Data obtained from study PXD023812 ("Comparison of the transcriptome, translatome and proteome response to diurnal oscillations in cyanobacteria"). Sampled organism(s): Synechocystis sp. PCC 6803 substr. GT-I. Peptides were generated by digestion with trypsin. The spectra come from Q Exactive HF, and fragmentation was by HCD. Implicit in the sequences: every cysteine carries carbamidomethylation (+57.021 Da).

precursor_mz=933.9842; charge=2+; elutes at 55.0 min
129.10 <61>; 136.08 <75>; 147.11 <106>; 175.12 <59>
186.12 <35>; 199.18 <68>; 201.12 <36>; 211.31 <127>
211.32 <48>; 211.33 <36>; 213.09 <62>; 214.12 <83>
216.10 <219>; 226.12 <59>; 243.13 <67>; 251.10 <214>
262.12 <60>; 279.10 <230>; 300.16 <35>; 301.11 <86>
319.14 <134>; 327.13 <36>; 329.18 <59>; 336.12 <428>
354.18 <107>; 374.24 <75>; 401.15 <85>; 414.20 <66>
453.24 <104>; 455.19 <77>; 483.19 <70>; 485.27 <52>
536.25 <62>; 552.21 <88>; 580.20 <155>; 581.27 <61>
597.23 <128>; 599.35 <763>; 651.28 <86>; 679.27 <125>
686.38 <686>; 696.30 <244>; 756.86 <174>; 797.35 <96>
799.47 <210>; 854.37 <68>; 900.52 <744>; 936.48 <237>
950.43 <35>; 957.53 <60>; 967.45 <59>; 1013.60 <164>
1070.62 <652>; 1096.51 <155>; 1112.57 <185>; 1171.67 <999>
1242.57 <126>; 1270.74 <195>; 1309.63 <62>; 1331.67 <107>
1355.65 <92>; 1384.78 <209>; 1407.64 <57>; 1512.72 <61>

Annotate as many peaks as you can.
1171.67 → y11
599.35 → y5
900.52 → y8
686.38 → y6
1070.62 → y10
336.12 → b3
696.30 → b6
279.10 → b2
251.10 → a2
799.47 → y7
1384.78 → y13
1270.74 → y12
1013.60 → y9
580.20 → b5-NH3
319.14 → internal GFN
597.23 → b5
679.27 → b6-NH3
354.18 → internal PQQ
147.11 → y1
453.24 → internal PQQV
797.35 → b7
214.12 → internal NV
455.19 → a4
374.24 → y3
136.08 → immonium Y
483.19 → b4
854.37 → b8
129.10 → y1-H2O
262.12 → internal FN
967.45 → b9
226.12 → internal PQ
485.27 → y4-NH3
201.12 → internal VT
950.43 → b9-NH3
186.12 → internal NV-CO

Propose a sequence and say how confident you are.
1. DYGFNVTGITISPQQVK - 99%